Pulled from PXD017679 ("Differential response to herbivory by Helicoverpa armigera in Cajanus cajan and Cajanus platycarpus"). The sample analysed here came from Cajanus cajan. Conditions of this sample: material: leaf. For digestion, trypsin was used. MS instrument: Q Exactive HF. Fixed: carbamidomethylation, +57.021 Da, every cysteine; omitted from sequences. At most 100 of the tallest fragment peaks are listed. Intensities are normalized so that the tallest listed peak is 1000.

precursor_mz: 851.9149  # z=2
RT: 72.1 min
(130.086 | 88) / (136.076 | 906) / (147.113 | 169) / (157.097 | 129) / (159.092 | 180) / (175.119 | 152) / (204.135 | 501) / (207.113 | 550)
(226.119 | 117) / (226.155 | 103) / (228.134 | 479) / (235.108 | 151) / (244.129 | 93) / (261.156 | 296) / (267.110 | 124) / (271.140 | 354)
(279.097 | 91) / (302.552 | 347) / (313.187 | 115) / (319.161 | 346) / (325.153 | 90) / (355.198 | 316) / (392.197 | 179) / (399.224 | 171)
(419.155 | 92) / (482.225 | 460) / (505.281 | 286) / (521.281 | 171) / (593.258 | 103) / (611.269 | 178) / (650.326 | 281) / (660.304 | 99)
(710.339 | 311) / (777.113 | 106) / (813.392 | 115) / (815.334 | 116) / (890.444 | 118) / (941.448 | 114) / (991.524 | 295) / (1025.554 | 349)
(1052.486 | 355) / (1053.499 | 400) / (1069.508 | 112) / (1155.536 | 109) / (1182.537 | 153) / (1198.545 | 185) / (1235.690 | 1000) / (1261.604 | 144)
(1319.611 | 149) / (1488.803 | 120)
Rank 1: (carb)-LNIHEYQGAELMNK
Estimated probability: 0.75
Fragment annotation: [(147.11, "y1"), (261.16, "y2"), (392.20, "y3"), (505.28, "y4"), (890.44, "y8"), (1053.50, "y9"), (1182.54, "y10"), (1319.61, "y11"), (660.30, "y11^2"), (157.10, "b1"), (271.14, "b2"), (521.28, "b4"), (650.33, "b5"), (813.39, "b6"), (941.45, "b7"), (1069.51, "b9"), (1198.55, "b10"), (130.09, "y1-NH3"), (244.13, "y2-NH3"), (1052.49, "b9-NH3"), (136.08, "Imm-Y")]